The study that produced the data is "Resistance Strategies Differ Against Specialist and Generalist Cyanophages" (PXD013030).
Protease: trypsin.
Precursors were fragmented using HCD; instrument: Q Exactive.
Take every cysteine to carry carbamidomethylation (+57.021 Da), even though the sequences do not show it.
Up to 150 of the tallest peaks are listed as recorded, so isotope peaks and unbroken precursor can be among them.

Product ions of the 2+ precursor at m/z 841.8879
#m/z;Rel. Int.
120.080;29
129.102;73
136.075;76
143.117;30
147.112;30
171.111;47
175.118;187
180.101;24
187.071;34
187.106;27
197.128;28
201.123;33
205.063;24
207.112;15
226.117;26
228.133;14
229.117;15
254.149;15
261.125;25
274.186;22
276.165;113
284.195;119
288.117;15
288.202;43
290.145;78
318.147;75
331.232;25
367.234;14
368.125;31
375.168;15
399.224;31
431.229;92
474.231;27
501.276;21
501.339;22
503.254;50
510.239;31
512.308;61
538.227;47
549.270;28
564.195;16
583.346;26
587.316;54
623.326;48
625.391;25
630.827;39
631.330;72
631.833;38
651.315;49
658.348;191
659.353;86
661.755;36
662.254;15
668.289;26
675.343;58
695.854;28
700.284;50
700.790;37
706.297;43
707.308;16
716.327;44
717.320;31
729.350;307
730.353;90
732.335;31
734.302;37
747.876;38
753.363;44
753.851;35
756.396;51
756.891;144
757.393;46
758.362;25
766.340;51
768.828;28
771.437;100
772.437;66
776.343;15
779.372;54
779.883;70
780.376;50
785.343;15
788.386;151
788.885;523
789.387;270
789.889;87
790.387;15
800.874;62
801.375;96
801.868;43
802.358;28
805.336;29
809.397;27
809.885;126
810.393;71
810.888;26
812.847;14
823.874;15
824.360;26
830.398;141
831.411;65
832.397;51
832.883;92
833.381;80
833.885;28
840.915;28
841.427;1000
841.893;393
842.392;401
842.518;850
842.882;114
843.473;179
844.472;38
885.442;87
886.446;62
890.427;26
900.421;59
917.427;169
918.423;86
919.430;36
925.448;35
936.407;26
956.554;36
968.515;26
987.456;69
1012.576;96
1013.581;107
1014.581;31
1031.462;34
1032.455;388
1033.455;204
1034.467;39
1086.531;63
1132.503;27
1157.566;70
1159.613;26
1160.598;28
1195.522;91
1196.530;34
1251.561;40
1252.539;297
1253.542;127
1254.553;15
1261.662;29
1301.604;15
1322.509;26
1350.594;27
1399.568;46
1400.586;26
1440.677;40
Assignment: IGLM[+15.9949]GYN[+0.9840]STPENVDR
Reliability: 0.99
Modified residues: oxidation on M4 and deamidation on N7 | Monoisotopic mass: 1681.7618 Da | Mass error: -0.3 ppm | Bonds covered: 12 of 14 | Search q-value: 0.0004 | Observed mass: 1681.761 Da | Residues the ladder does not order: P10-E11, N12-V13
Assigned peaks: [(175.118, "y1 +R"), (290.145, "y2 +D"), (503.254, "y4 +NV"), (729.350, "y6 +PE"), (830.398, "y7 +T"), (917.427, "y8 +S"), (1032.455, "y9 +N[+0.9840]"), (1195.522, "y10 +Y"), (1252.539, "y11 +G"), (1399.568, "y12 +M[+15.9949]"), (700.284, "y12²⁺"), (785.343, "y14²⁺ +GL"), (171.111, "b2 +IG"), (284.195, "b3 +L"), (431.229, "b4 +M[+15.9949]"), (651.315, "b6 +GY"), (766.340, "b7 +N[+0.9840]"), (668.289, "y12-CH4SO²⁺"), (776.343, "y14-H2O²⁺"), (367.234, "b4-CH4SO"), (587.316, "b6-CH4SO"), (890.427, "b9-CH4SO"), (936.407, "b9-H2O"), (143.117, "a2"), (809.885, "prec-CH4SO²⁺"), (832.883, "prec-H2O²⁺"), (318.147, "int. GLM[+15.9949]"), (368.125, "int. M[+15.9949]GY"), (375.168, "int. GLM[+15.9949]G"), (136.075, "immonium Y"), (700.790, "y12²⁺ iso1"), (730.353, "y6 iso1"), (810.393, "prec-CH4SO²⁺ iso1"), (810.888, "prec-CH4SO²⁺ iso2"), (833.381, "prec-H2O²⁺ iso1"), (833.885, "prec-H2O²⁺ iso2"), (918.423, "y8 iso1"), (919.430, "y8 iso2"), (1033.455, "y9 iso1"), (1034.467, "y9 iso2"), (1196.530, "y10 iso1"), (1253.542, "y11 iso1"), (1254.553, "y11 iso2")]